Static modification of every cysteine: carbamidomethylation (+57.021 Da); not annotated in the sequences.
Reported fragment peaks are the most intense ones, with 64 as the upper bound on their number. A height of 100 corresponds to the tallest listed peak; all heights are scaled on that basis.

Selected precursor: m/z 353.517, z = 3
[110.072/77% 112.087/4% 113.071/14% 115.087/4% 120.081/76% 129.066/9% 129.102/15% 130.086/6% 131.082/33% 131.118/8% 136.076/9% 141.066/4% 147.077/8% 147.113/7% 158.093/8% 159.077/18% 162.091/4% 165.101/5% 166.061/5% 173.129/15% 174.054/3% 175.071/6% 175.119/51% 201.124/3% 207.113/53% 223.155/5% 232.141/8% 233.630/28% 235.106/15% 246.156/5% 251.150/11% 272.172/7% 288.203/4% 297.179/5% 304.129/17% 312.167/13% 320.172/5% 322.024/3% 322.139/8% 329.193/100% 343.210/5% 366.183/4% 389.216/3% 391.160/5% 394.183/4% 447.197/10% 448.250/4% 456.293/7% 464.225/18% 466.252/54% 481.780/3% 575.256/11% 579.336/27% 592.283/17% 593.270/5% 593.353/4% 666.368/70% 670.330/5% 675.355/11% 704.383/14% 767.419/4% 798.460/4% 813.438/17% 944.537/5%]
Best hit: ASSFSIHPGR - 99%
PTMs: none; Monoisotopic mass: 1057.5305 Da; Bond coverage: 8 of 9; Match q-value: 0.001; Residues the ladder does not order: A1-S2
Peak identities: [(110.072, "immonium H"), (112.087, "immonium R-NH3"), (120.081, "immonium F"), (131.082, "a2"), (141.066, "b2-H2O"), (147.077, "internal-SS-CO"), (158.093, "y1-NH3"), (159.077, "b2"), (165.101, "y3^2+"), (173.129, "internal-SI-CO"), (175.071, "internal-SS"), (175.119, "y1"), (201.124, "internal-SI"), (207.113, "internal-SF-CO"), (223.155, "internal-IH-CO"), (232.141, "y2"), (233.630, "y4^2+"), (235.106, "internal-SF"), (251.150, "internal-IH"), (304.129, "internal-SSF-H2O"), (312.167, "y3-NH3"), (322.139, "internal-SSF"), (329.193, "y3"), (466.252, "y4"), (579.336, "y5"), (666.368, "y6"), (813.438, "y7")]

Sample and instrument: Organisms in this study: Spodoptera frugiperda and Trichoplusia ni. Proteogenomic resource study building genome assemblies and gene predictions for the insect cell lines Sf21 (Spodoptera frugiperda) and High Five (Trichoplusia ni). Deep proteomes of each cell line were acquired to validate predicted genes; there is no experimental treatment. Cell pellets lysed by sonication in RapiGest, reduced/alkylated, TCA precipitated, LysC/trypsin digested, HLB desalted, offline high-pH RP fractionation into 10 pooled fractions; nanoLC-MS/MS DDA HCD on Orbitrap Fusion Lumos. Experimental condition: strain: Sf21; material: cells; extract: tryptic peptides, high pH reversed-phase prefractionated; method: MaxQuant Andromeda peak list, HCD FTMS. Digest: trypsin. Fragment m/z values are singly charged equivalents where a charge could be assigned, and as recorded otherwise.